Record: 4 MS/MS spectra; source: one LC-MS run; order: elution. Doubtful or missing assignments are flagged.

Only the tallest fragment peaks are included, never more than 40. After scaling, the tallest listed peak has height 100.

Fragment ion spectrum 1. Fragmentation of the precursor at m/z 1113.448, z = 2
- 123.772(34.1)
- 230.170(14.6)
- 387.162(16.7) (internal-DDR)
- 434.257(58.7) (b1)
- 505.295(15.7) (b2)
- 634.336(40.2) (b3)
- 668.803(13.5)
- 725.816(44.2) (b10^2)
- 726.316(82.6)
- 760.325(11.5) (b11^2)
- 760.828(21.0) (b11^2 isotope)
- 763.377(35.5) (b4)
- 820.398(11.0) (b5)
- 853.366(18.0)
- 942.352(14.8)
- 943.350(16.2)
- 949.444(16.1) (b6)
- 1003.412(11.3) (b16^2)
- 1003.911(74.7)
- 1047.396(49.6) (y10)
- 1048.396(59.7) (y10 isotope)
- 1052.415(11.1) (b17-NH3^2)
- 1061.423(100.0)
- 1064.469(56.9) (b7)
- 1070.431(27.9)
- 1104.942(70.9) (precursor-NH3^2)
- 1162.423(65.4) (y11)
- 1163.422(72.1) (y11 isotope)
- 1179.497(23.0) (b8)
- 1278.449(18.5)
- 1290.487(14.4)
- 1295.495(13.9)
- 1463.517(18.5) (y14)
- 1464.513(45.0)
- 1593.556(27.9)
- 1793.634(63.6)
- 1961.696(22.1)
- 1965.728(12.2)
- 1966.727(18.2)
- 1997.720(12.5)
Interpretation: [TMTpro]-EAEEGEDDRDS[Dehydrated]ANGEDDS - probable
Mods: a TMTpro tag on the N-terminus and dehydration on S11
Molecular formula: C79[13C]7H129N23[15N]2O44
Precursor neutral mass: 2224.881 Da

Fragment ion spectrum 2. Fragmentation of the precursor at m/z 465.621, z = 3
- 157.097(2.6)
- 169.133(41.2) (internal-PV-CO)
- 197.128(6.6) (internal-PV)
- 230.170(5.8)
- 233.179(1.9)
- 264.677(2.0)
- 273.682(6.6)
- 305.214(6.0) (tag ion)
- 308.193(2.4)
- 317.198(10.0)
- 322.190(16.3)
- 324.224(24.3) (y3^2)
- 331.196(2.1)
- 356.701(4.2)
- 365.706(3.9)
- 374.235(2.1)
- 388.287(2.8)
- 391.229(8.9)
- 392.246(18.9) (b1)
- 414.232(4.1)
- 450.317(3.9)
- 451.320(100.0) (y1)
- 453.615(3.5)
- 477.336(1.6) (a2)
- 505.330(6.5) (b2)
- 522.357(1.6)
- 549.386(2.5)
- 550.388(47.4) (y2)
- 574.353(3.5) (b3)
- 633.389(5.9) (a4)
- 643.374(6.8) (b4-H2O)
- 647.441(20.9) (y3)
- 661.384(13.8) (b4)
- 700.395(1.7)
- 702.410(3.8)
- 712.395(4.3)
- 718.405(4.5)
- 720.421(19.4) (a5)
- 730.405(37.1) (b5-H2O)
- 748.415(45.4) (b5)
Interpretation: [TMTpro]-SLS[Dehydrated]SSPVK[TMTpro] - possible; else [TMTpro]-SLSS[Dehydrated]SPVK[TMTpro] - unlikely
Precursor neutral mass: 1393.841 Da

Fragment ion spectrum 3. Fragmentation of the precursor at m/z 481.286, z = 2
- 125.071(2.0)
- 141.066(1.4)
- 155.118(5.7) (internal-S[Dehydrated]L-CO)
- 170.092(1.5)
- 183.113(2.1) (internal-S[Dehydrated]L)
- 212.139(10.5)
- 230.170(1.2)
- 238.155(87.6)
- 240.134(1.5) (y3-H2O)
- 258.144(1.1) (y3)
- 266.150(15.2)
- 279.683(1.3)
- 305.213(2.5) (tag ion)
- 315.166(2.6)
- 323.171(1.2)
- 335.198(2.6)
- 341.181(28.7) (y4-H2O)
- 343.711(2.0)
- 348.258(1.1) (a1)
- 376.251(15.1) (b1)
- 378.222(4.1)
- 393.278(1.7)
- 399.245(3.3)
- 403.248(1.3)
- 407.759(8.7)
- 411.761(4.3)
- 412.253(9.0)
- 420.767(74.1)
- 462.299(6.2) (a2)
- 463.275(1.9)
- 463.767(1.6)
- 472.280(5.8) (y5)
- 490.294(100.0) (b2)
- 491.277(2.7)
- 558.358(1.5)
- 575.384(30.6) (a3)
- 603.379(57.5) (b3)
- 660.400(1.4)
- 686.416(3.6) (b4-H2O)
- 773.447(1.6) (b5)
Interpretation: [TMTpro]-ANITS[Dehydrated]LG - possible; else [TMTpro]-ANIT[Dehydrated]SLG - possible
Precursor neutral mass: 960.557 Da

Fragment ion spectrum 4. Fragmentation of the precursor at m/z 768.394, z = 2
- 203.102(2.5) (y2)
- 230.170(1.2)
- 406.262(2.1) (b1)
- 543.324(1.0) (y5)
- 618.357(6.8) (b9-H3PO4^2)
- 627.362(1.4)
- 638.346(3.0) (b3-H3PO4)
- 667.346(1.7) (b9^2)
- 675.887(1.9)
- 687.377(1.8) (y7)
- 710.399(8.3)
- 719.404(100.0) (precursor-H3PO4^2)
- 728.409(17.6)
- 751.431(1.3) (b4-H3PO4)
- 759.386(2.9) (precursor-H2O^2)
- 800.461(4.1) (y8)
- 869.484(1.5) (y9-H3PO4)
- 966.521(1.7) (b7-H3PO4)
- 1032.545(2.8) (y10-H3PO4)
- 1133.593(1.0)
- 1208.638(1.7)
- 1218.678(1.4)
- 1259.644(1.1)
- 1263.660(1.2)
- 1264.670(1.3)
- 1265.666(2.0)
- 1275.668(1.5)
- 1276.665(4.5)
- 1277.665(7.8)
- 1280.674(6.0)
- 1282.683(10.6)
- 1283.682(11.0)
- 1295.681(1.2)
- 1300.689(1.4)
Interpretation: [TMTpro]-TYS[Phospho]LGSALRPS - confident
Mods: a TMTpro tag on the N-terminus and phosphorylation on S3
Molecular formula: C58[13C]7H108N15[15N]2O23P
Precursor neutral mass: 1534.773 Da

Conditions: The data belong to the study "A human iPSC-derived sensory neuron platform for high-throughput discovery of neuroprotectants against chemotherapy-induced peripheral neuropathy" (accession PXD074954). Source organism: Homo sapiens. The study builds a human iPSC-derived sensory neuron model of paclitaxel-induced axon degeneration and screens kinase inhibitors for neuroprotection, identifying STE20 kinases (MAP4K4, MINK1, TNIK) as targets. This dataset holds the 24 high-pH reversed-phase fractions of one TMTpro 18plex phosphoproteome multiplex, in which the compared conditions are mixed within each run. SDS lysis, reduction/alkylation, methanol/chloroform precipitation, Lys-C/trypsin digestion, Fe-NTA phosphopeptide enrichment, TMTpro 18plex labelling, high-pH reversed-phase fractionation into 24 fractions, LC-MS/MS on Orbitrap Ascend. The enzyme used for digestion was trypsin. Instrument used: Orbitrap Ascend. Fragmentation used: HCD.